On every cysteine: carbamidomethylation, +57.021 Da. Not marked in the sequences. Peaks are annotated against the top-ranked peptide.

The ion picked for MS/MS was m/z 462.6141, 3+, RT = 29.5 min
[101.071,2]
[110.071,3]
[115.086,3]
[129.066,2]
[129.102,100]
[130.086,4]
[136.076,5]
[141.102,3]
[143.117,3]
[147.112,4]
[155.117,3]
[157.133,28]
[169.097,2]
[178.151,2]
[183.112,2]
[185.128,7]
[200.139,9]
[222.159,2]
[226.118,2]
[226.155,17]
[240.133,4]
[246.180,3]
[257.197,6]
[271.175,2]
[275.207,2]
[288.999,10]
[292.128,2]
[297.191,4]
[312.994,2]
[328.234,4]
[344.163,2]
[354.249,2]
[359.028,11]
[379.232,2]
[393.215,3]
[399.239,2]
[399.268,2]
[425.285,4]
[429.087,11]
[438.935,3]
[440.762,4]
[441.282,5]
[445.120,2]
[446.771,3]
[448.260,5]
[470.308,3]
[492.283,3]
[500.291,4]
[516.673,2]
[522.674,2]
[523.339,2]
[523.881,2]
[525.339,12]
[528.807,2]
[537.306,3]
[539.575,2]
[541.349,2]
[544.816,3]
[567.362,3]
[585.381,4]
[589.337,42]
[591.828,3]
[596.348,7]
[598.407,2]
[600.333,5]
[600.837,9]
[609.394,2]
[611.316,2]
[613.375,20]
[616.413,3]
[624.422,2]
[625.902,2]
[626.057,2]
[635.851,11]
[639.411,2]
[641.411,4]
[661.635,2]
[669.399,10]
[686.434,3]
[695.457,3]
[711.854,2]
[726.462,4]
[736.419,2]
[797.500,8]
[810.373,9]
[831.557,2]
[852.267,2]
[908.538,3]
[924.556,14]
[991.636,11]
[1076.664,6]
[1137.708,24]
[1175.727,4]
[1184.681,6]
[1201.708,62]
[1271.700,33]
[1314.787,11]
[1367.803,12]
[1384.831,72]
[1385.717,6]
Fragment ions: 147.112 = y1+ +K; 246.180 = y2+ +V; 393.215 = y3+ +M[Oxidation]; 492.283 = y4+ +V; 589.337 = y5+ +P; 544.816 = y9++; 1201.708 = y10+ +L; 1314.787 = y11+ +I; 438.935 = y11+++; 185.128 = b2+ +AI; 541.349 = b5+ +LRS; 271.175 = b5++; 669.399 = b6+ +Q; 797.500 = b7+ +K; 129.102 = y1-H2O+; 130.086 = y1-NH3+; 525.339 = y5-CH4SO+; 1137.708 = y10-CH4SO+; 1184.681 = y10-NH3+; 523.339 = b5-H2O+; 1175.727 = b11-CH4SO+; 157.133 = a2+; 641.411 = a6+; 441.282 = precursor-CH4SO+++; 344.163 = int(PVM[Oxidation]); 470.308 = int(ILRS); 500.291 = int(RSQK); 101.071 = immonium Q
Best hit: AILRSQKPVM[Oxidation]VK - 0.99
Modified residues: oxidation on M10 | Elemental formula: C61H112N18O16S | Calculated mass: 1384.8224 Da | Matched intensity: 47% | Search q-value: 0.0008 | Protein match: Large ribosomal subunit protein eL28 (RPL28, P46779) | Position in protein: 116-127 | Protein's organism: Homo sapiens | Precursor neutral mass: 1384.820 Da | Residues the ladder does not order: R4-S5

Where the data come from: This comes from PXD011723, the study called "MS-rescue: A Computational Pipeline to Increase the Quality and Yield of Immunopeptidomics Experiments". Organism of origin: Homo sapiens. Detergent lysis, W6/32 anti-HLA class I immunoprecipitation, acid elution, reversed-phase prefractionation pooled into two fractions (odd/even), nano-UPLC-MS/MS on Orbitrap Fusion Lumos, unspecific cleavage, label-free. Experimental condition: strain: Jurkat; material: cells; health: T-cell acute lymphoblastic leukemia; treatment: lysis with Triton X-100; dose: 0.113% (w/v); detergent concentration: high relative to critical micelle concentration; extract: HLA class I immunoprecipitation (W6/32); fraction: pooled odd fractions. There was no protease digestion in this experiment. Which instrument? Orbitrap Fusion Lumos.